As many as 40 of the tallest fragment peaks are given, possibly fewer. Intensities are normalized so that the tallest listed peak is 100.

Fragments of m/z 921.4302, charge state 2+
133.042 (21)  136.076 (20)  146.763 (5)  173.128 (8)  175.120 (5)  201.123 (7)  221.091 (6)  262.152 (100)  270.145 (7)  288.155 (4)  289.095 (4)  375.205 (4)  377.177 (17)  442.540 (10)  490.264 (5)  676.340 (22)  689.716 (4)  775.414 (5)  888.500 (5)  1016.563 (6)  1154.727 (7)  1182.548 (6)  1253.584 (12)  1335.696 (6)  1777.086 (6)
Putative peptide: YGC[Carbamidomethyl]GADTTQLVWIN[Deamidated]SR
How sure: very high
Molecular formula: C79H120N22O27S | Calculated mass: 1840.8414 Da | Matched intensity: 70% | Bond coverage: 9 of 15 | From protein: Extracellular solute-binding protein (HMPREF9195_01649, A0AA87TEN7) | Position in protein: 411-426 | Measured neutral mass: 1840.846 Da | Residues whose order the peaks leave open: Y1-G2, C3-T8
Annotation: imm C(cam) (133.042) | imm Y (136.076) | y1 (175.120) | b2 (221.091) | y2 (262.152) | y3 (377.177) | y4 (490.264) | y5 (676.340) | y6 (775.414) | y7 (888.500) | y8 (1016.563)

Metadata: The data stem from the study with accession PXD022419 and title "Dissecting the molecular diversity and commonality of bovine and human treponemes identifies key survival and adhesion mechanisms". Experimental condition: material: cell pellet. Digestion was done with trypsin. Spectrometer: Q Exactive.